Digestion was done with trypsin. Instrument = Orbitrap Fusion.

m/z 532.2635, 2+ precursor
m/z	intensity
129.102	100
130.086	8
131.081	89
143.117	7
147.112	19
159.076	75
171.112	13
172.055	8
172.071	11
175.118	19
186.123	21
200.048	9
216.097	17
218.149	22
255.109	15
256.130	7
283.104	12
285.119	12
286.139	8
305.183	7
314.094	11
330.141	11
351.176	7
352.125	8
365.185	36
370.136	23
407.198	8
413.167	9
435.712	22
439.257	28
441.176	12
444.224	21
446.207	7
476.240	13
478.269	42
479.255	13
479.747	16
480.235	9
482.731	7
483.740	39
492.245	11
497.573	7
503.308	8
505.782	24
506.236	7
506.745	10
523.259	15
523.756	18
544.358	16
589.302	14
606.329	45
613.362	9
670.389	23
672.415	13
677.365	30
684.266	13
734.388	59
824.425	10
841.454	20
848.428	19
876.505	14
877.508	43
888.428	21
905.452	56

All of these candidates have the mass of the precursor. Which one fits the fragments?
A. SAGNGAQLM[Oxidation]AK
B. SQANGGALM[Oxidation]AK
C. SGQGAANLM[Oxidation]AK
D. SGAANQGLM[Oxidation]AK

A

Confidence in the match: very high, 99%
Marked peaks: 129.10: y1-H2O+; 130.09: y1-NH3+; 131.08: a2+; 147.11: y1+; 159.08: b2+; 172.07: int. GN; 216.10: b3+; 218.15: y2+; 330.14: b4+; 365.19: y3+; 370.14: b5-NH3+; 441.18: b6-NH3+; 478.27: y4+; 480.24: y10-NH3++; 523.26: precursor-H2O++; 523.76: precursor-NH3++; 589.30: y5-NH3+; 606.33: y5+; 613.36: y6-CH4SO+; 670.39: y7-CH4SO+; 677.37: y6+; 734.39: y7+; 841.45: y9-CH4SO+; 848.43: y8+; 888.43: y9-NH3+; 905.45: y9+